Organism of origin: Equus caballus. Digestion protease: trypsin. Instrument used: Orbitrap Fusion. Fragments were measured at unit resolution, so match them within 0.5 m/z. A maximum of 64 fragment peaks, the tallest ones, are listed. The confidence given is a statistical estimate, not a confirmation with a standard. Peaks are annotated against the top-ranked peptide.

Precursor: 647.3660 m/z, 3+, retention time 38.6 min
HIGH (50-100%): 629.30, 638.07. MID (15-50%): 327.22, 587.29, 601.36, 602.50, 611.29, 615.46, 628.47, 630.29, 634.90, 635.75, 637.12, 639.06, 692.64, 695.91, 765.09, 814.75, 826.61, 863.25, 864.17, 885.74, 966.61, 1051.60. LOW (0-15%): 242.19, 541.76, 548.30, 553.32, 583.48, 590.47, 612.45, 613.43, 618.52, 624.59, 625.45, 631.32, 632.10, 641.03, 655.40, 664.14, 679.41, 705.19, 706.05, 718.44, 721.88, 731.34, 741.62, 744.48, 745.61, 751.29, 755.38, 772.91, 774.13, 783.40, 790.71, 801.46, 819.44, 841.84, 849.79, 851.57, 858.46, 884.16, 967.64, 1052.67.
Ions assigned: 629.30 is y_7, 858.46 is y_9 +DN, 765.09 is y_16++, 814.75 is y_17++ +V, 885.74 is y_19++ +AA, 242.19 is b_3 +VAA, 655.40 is b_8, 541.76 is b_12++, 706.05 is b_15++ +DNV, 741.62 is b_16++ +A, 630.29 is y_7 isotope
Plausible peptides:
* VAAAVGDAVKSIDNVAGALAK (strong)
Modifications: none
Molecular formula: C84H146N24O28
Error: +1.2 ppm
Explained intensity: 24%
Bonds covered: 9 of 20
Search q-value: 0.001
From protein: Hemoglobin subunit zeta (HBZ1, P13787)
Species: Equus caballus